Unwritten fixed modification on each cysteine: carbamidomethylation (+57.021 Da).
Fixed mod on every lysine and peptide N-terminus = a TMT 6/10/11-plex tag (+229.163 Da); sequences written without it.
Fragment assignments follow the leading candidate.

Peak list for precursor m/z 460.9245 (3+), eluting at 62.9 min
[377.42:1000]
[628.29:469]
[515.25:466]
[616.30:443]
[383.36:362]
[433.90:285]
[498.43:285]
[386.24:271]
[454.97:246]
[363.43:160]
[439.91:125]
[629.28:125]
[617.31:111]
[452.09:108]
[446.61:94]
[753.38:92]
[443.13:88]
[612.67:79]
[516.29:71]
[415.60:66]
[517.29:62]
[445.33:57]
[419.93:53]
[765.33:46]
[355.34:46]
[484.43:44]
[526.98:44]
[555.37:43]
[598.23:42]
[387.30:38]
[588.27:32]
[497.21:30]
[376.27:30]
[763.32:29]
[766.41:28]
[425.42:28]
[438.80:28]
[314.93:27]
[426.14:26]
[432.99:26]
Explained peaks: 377.42 (b4++), 628.29 (y6), 515.25 (y5), 616.30 (b3), 383.36 (y7++), 433.90 (b5++), 498.43 (b6++), 386.24 (y4), 454.97 (precursor-H2O+++), 629.28 (y6 13C), 617.31 (b3 13C), 753.38 (b4), 516.29 (y5 13C), 765.33 (y7), 555.37 (b8++), 387.30 (y4 13C), 588.27 (a3), 497.21 (y5-H2O), 766.41 (y7 13C)
Possible peptides:
* WTVHLEGGPR (prob. 99%)
Modifications: only the fixed ones | Chemical formula: C60[13C]4H98N17[15N]O16 | Calculated monoisotopic mass: 1379.7513 Da | Precursor error: +0.3 ppm | Matched intensity: 78% | Bonds covered: 5 of 9 | Source protein: Kelch domain-containing protein 3 (Klhdc3, Q8VEM9) | Location: 4-13 | Precursor neutral mass: 1379.752 Da | Order not fixed by the main ion series: W1-V3, P9-R10

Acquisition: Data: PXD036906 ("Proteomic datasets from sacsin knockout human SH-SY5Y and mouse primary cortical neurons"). The sample was taken from Mus musculus. The peptides come from proteins digested with trypsin. Fragmentation by CID. Fragment tolerance: 0.5 m/z.